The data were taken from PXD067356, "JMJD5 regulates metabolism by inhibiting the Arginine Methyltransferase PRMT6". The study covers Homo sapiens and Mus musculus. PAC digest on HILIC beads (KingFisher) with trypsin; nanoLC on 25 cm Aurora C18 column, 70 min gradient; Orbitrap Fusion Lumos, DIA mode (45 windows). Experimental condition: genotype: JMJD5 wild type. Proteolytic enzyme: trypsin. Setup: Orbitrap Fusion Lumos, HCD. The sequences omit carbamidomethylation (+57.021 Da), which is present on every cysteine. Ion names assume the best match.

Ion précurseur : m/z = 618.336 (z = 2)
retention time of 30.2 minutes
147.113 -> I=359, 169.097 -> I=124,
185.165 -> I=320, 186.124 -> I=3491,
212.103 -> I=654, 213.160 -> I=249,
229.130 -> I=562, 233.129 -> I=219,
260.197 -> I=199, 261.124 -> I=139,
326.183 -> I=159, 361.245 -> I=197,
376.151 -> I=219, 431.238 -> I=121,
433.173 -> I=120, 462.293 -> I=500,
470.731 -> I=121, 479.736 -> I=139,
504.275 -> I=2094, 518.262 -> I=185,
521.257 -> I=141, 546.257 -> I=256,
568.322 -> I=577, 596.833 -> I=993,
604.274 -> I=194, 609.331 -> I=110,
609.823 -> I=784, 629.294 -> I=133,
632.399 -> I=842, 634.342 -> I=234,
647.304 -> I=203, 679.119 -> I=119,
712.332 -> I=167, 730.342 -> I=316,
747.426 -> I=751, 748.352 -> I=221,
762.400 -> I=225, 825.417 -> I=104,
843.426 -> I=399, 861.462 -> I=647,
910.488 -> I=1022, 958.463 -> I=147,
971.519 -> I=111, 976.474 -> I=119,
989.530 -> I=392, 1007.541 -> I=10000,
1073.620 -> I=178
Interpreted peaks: {"y1 +K": 147.113, "y2 +I": 260.197, "y3 +T": 361.245, "y4 +T": 462.293, "y6 +GI": 632.399, "y7 +D": 747.426, "y8 +Y": 910.488, "y9 +P": 1007.541, "y9^2": 504.275, "y10^2 +K": 568.322, "b2 +[Carbamyl]-GK": 229.130, "b3 +P": 326.183, "b5 +YD": 604.274, "b9": 976.474, "y9-H2O": 989.530, "b2-NH3": 212.103, "b9-H2O": 958.463, "b9-H2O^2": 479.736, "parent-H2O^2": 609.331, "parent-NH3^2": 609.823, "internal PY-CO": 233.129, "internal PY": 261.124, "internal PYD": 376.151, "internal PYDG": 433.173, "internal PYDGI": 546.257, "internal PYDGIT": 647.304}
Possible peptides:
- [Carbamyl]-GKPYDGITTIK, 0.85
Formula: C55H90N14O18
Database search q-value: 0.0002
Neutral mass: 1234.657 Da